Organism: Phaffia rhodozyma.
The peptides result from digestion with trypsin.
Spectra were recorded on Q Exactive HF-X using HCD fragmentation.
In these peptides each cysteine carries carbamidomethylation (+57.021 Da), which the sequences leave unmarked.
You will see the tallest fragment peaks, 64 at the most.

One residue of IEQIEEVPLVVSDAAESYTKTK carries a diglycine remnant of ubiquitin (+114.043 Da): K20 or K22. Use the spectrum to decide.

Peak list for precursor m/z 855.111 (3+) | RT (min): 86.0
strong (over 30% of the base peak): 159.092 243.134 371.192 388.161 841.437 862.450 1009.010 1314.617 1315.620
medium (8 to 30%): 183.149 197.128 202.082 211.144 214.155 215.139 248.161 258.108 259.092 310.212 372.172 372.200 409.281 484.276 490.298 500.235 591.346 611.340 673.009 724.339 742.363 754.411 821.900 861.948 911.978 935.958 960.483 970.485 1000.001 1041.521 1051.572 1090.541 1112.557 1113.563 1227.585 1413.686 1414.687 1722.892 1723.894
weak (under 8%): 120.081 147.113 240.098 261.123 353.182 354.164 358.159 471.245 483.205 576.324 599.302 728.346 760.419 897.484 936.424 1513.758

The peptide is IEQIEEVPLVVSDAAESYTK(+114.04)TK, with the modification on K20. Compatible with y1 at 147.113 and y2 at 248.161: K20. Not compatible: K22.

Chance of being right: 99%
Marked peaks: y1 (147.113), y2 (248.161), y3 (490.298), y4 (591.346), y5 (754.411), y7 (970.485), y8 (1041.521), y9 (1112.557), y10 (1227.585), y11 (1314.617), y12 (1413.686), y15++ (861.948), b2 (243.134), b3 (371.192), b4 (484.276), b6 (742.363), b7 (841.437), b9 (1051.572), b16 (1722.892), b3-H2O (353.182), b3-NH3 (354.164), a2 (215.139), int DAA (258.108), int VPL (310.212), int EEV (358.159), int VPLV (409.281), int IEEV (471.245), int EQIE (500.235), int PLVVSD (611.340), y9 13C (1113.563), y11 13C (1315.620), y12 13C (1414.687)